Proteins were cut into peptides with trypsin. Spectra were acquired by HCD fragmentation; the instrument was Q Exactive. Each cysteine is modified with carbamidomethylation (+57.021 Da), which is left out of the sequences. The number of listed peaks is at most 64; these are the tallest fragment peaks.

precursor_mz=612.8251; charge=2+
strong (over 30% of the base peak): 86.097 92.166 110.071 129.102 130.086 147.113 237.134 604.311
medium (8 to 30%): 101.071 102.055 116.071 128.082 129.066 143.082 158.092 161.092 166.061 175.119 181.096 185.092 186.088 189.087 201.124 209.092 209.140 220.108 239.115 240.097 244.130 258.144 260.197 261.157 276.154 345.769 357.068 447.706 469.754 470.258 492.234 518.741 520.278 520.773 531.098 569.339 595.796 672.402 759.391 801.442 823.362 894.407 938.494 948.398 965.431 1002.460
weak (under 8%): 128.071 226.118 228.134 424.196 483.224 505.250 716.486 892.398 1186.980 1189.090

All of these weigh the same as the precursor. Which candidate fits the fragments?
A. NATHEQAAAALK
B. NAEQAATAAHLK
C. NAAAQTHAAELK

Result: A, NATHEQAAAALK.

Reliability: 99%
Peak identities:
m/z 86.097: L/I immonium
m/z 101.071: Q immonium
m/z 102.055: E immonium
m/z 110.071: H immonium
m/z 129.102: y1-H2O
m/z 130.086: y1-NH3
m/z 143.082: internal AA
m/z 147.113: y1
m/z 158.092: a2
m/z 186.088: b2
m/z 239.115: internal TH
m/z 260.197: y2
m/z 424.196: b4
m/z 447.706: b9(2+)
m/z 469.754: y9(2+)
m/z 483.224: b10(2+)
m/z 520.278: y10(2+)
m/z 604.311: p-NH3(2+)
m/z 672.402: y7
m/z 801.442: y8
m/z 823.362: b8
m/z 894.407: b9
m/z 938.494: y9
m/z 965.431: b10